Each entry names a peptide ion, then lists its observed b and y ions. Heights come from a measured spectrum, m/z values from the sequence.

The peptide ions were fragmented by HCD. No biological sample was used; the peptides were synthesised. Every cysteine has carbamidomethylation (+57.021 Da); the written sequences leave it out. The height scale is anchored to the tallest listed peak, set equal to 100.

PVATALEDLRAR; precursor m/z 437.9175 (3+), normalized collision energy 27
175.119 1 y1
197.128 10 b2
201.632 1 y3++
246.156 1 y2
258.174 18 y4++
268.166 3 b3
315.688 2 y5++
369.213 1 b4
380.209 1 y6++
402.257 1 y3
436.751 2 y7++
440.250 1 b5
472.270 5 y8++
515.341 3 y4
522.793 15 y9++
533.798 1 b10++
553.334 1 b6
558.312 100 y10++
607.846 36 y11++
630.368 1 y5
682.377 1 b7
759.411 1 y6
797.404 1 b8
872.495 1 y7
943.532 1 y8

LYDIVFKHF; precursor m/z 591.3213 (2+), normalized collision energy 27
166.086 100 y1
277.155 23 b2
303.145 33 y2
392.182 40 b3
508.782 26 b8++
534.779 34 y8++
578.309 24 y4
677.377 28 y5
790.461 20 y6
905.488 89 y7
1068.551 15 y8

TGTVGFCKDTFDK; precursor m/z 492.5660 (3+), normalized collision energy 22
147.113 5 y1
159.076 28 b2
260.124 11 b3
262.140 1 y2
359.193 25 b4
457.208 5 y7++
510.256 5 y4
530.742 6 y8++
559.253 79 y9++
608.787 59 y10++
625.283 6 y5
659.311 100 y11++
665.293 2 b12++
687.822 74 y12++
753.378 2 y6

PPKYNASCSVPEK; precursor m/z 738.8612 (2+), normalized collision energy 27
147.113 8 y1
276.155 6 y2
323.208 5 b3
373.208 100 y3
601.287 5 b11++
641.808 11 y11++
665.808 5 b12++
690.335 37 y12++
806.371 6 y7
991.451 5 y9
1005.446 5 b9
1104.514 63 b10
1154.515 10 y10
1282.610 6 y11
1330.610 5 b12

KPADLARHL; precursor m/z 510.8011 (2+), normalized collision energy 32
226.155 6 b2
269.161 6 y2
297.192 2 b3
398.227 2 y7++
412.219 3 b4
425.262 2 y3
445.254 7 b8++
446.754 42 y8++
496.299 8 y4
609.383 23 y5
724.410 23 y6
752.441 2 b7
795.447 37 y7
892.500 100 y8

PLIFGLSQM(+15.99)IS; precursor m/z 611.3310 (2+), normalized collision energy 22
106.050 4 y1
211.144 14 b2
219.134 31 y2
324.228 24 b3
366.169 19 y3
471.297 13 b4
494.228 7 y4
528.318 13 b5
581.260 44 y5
641.402 100 b6
694.344 2 y6
728.434 7 b7
751.365 11 y7
856.493 17 b8
898.434 19 y8
1003.528 73 b9
1116.612 4 b10

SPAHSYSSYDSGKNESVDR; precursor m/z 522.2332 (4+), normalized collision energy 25
175.119 5 y1
185.092 2 b2
195.111 1 y3++
238.627 2 y4++
240.614 1 b5++
290.146 4 y2
322.145 4 b6++
365.661 5 b7++
389.214 7 y3
393.188 4 b4
409.177 2 b8++
423.862 9 y11+++
452.728 16 y8++
452.872 2 y12+++
476.246 9 y4
480.220 4 b5
490.709 2 b9++
496.244 55 y9++
536.237 1 y14+++
548.223 9 b10++
553.757 100 y10++
591.739 1 b11++
605.289 3 y5
610.935 2 y16+++
634.614 9 y17+++
635.289 40 y11++
643.283 6 b6
666.964 11 y18+++
678.805 21 y12++
684.297 1 b13++
719.332 9 y6
722.321 16 y13++
730.315 9 b7
741.318 2 b14++
805.840 3 b15++
817.348 17 b8
847.369 3 y15++
980.411 2 b9
991.480 1 y9
1095.438 1 b10

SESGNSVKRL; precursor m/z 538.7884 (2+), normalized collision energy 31
217.082 49 b2
288.203 11 y2
301.703 1 y5++
304.114 6 b3
358.724 5 y6++
361.135 1 b4
387.235 13 y7++
416.298 13 y3
430.751 77 y8++
473.241 10 b9++
475.178 2 b5
495.272 13 y9++
515.366 11 y4
562.210 2 b6
602.398 21 y5
716.441 16 y6
773.463 33 y7
860.495 100 y8
989.537 2 y9

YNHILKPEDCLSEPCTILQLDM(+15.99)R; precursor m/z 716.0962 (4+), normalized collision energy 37
175.119 20 y1
278.114 12 b2
322.154 61 y2
396.208 3 y6++
415.172 74 b3
437.181 28 y3
498.269 5 b8++
528.257 58 b4
550.265 51 y4
555.783 5 b9++
583.289 3 y9++
631.815 4 y10++
635.798 21 b10++
641.341 52 b5
678.324 76 y5
692.340 32 b11++
735.856 21 b12++
769.436 12 b6
791.408 100 y6
800.377 50 b13++
848.904 5 b14++
904.492 12 y7
979.443 3 b16++
995.531 4 b8
1005.540 10 y8
1110.558 8 b9
1383.673 7 b11
1599.747 18 b13